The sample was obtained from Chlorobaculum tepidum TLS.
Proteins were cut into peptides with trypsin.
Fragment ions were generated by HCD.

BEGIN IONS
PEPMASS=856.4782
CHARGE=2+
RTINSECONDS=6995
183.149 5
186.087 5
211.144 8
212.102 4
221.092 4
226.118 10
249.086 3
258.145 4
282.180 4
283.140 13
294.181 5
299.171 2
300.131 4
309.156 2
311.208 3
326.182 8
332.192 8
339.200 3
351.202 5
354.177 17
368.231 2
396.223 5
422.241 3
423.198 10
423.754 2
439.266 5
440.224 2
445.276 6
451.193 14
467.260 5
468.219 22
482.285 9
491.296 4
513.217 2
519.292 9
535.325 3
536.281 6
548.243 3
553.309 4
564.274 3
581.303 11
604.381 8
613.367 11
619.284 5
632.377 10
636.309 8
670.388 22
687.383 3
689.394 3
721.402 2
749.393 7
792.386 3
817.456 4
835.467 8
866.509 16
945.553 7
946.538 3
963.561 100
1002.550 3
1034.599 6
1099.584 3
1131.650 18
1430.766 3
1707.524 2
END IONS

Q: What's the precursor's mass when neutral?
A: Neutral mass: 1710.942 Da; formula: (m/z − 1.00728) × 2.

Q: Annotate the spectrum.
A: 332.19 -> y3 +GQK, 445.28 -> y4 +L, 613.37 -> y6 +PA, 670.39 -> y7 +G, 866.51 -> y9 +PV, 963.56 -> y10 +P, 482.29 -> y10^2+, 1034.60 -> y11 +A, 1131.65 -> y12 +P, 687.38 -> y15^2+ +GAN, 1430.77 -> y16 +G, 211.14 -> b2 +IP, 282.18 -> b3 +A, 339.20 -> b4 +G, 396.22 -> b5 +G, 467.26 -> b6 +A, 581.30 -> b7 +N, 749.39 -> b9 +PA, 1099.58 -> b13, 258.15 -> y2-17, 946.54 -> y10-17, 564.27 -> b7-17, 183.15 -> a2, 311.21 -> a4, 368.23 -> a5, 439.27 -> a6, 553.31 -> a7, 721.40 -> a9, 186.09 -> internal AN, 212.10 -> internal NP, 226.12 -> internal PAG, 283.14 -> internal ANP, 294.18 -> internal PPV, 299.17 -> internal LGQ, 300.13 -> internal GGAN, 351.20 -> internal PPVG, 354.18 -> internal ANPA, 422.24 -> internal PVGPA, 468.22 -> internal PAGGAN, 519.29 -> internal PAPPVG, 535.33 -> internal PVGPAL

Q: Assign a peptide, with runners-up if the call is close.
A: IPAGGANPAPPVGPALGQK
P(correct): 99%

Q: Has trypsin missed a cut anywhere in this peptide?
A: There are none.

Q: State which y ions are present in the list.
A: y3, y4, y6, y7, y9, y10, y11, y12, y15 and y16.

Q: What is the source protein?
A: Large ribosomal subunit protein uL11 (rplK, Q8KG19), residues 13 to 31.